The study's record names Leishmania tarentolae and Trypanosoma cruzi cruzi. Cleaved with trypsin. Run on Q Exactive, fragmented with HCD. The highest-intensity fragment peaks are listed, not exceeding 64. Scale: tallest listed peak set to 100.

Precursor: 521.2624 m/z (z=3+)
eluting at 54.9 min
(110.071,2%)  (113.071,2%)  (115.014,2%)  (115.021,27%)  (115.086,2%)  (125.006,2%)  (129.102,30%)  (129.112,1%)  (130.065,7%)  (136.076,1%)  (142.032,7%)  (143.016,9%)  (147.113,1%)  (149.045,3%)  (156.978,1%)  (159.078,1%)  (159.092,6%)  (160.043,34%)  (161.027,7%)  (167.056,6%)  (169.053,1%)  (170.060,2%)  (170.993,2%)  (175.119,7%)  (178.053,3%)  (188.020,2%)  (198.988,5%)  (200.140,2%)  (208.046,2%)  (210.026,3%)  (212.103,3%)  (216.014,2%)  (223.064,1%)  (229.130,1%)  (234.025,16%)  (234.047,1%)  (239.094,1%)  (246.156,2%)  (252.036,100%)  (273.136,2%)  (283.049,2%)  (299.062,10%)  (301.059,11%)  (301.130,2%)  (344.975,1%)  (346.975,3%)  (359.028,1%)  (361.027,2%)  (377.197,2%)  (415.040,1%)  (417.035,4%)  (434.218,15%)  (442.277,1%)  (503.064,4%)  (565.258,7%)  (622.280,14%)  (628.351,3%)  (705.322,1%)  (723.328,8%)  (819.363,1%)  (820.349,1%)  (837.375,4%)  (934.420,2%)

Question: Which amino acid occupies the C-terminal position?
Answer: Arginine, written R.

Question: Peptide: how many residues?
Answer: 14 residues long.

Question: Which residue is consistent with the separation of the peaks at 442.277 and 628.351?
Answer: With a residue mass of 186.079, tryptophan (W) matches the gap of 186.074.

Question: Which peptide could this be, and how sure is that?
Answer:
1. AKKNWPNTGMGMAR, probability 0.99

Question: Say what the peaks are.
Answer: 129.112 (imm(R)), 159.092 (imm(W)), 175.119 (y1+), 200.140 (b2+), 229.130 (y2-NH3+), 246.156 (y2+), 377.197 (y3+), 434.218 (y4+), 442.277 (b4+), 565.258 (y5+), 622.280 (y6+), 628.351 (b5+), 705.322 (y7-H2O+), 723.328 (y7+), 819.363 (y8-H2O+), 820.349 (y8-NH3+), 837.375 (y8+), 934.420 (y9+)

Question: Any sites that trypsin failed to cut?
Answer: Yes, 2; the enzyme did not cut after K2 and K3.

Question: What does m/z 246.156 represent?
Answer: m/z 246.156 is due to y2+, that is, the last 2 residues (AR), charge 1+.